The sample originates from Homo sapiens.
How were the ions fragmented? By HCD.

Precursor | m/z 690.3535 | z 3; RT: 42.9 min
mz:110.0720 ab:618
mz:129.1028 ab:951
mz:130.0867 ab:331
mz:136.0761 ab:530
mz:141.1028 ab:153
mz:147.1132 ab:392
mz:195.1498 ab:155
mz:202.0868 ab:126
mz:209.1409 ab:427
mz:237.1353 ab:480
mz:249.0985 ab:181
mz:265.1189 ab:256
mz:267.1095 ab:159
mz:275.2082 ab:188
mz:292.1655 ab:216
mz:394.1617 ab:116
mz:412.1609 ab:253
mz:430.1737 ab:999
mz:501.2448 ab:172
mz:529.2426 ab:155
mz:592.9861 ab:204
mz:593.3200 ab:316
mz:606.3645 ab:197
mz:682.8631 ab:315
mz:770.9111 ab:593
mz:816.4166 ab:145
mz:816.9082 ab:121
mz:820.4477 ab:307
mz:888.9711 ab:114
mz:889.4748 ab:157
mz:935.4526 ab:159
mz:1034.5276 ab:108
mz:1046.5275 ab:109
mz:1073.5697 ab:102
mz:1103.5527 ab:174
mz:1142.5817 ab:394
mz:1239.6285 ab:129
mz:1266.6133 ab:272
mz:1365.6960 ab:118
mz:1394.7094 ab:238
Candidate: YEHVGYTTLNREPAYKK, 0.90
Modifications: none; Calculated monoisotopic mass: 2068.0378 Da; Intensity explained: 74%; Bonds covered: 6 of 16; Measured neutral mass: 2068.039 Da; Residues the ladder does not order: Y1-E2, G5-E12, P13-Y15
Assigned peaks:
147.1132  y1
275.2082  y2
606.3645  y5
770.9111  y13^2
820.4477  y14^2
888.9711  y15^2
592.9861  y15^3
430.1737  b3
529.2426  b4
129.1028  y1-H2O
130.0867  y1-NH3
412.1609  b3-H2O
501.2448  a4
209.1409  int. HV-CO
237.1353  int. HV
249.0985  int. EH-H2O
265.1189  int. YT
267.1095  int. EH
292.1655  int. YK
110.0720  H immonium
136.0761  Y immonium
593.3200  y15^3 iso1
889.4748  y15^2 iso1